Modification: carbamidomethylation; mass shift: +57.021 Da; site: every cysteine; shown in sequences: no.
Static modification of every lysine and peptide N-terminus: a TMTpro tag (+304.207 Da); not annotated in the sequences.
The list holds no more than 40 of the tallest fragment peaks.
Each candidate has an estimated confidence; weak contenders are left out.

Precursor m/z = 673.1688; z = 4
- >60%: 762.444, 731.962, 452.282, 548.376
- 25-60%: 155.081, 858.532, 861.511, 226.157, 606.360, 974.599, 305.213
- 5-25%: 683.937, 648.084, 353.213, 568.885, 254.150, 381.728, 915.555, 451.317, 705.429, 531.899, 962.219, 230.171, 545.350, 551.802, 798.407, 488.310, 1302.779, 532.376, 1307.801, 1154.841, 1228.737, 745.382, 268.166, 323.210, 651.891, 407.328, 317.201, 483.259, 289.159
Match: FPGVGVLPGVPTGAGVKPK
Est. probability: 99%
PTMs: only the fixed ones
Chemical formula: C108[13C]21H212N24[15N]6O30
Theoretical neutral mass: 2688.6512 Da
Error: -1.9 ppm
Share of listed intensity explained: 69%
Backbone bonds with an ion: 10 of 18
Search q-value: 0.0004
Protein match: Elastin (ELN, P15502)
Residues: 160-178
Stretches of unproven order: P2-G3, P8-V10, P11-A14, G15-K17
Peak assignments: y(1) (451.317); y(2) (548.376); y(5)(2+) (568.885); y(9)(2+) (731.962); y(9)(3+) (488.310); y(12)(2+) (858.532); b(1) (452.282); b(3) (606.360); b(4) (705.429); b(5) (762.444); b(6) (861.511); b(7) (974.599); internal PG (155.081); internal PGV (254.150); internal LPG (268.166); internal PTGAGV (483.259); internal VK (532.376); tag ion (305.213)

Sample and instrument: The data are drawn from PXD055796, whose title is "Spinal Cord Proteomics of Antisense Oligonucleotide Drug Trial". The sample was obtained from Homo sapiens. Peptides were produced with trypsin as the protease. MS instrument: Orbitrap Astral | fragmentation: HCD.